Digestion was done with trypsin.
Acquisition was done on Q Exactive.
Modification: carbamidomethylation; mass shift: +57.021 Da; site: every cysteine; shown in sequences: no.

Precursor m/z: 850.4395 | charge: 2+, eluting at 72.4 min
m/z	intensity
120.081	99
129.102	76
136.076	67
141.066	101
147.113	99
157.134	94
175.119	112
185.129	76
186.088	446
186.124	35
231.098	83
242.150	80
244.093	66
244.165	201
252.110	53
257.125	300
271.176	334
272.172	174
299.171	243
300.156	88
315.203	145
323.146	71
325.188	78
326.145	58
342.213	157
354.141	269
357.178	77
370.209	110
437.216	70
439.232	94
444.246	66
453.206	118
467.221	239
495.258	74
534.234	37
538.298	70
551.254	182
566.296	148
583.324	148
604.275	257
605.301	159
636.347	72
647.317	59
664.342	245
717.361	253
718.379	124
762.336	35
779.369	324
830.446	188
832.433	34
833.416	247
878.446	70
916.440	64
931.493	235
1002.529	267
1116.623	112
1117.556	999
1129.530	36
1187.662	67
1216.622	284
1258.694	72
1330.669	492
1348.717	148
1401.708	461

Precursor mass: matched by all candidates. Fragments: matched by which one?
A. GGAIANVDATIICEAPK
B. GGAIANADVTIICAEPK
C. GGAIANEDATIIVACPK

A: GGAIANVDATIICEAPK.

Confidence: high
Peak labels: 147.113 -> y1, 244.165 -> y2, 315.203 -> y3, 444.246 -> y4, 604.275 -> y5, 717.361 -> y6, 830.446 -> y7, 931.493 -> y8, 1002.529 -> y9, 1117.556 -> y10, 1216.622 -> y11, 1330.669 -> y12, 1401.708 -> y13, 186.088 -> b3, 299.171 -> b4, 370.209 -> b5, 583.324 -> b7, 129.102 -> y1-18, 467.221 -> b6-17, 566.296 -> b7-17, 271.176 -> a4, 342.213 -> a5, 157.134 -> AI-28 internal, 185.129 -> AI internal, 242.150 -> GAI internal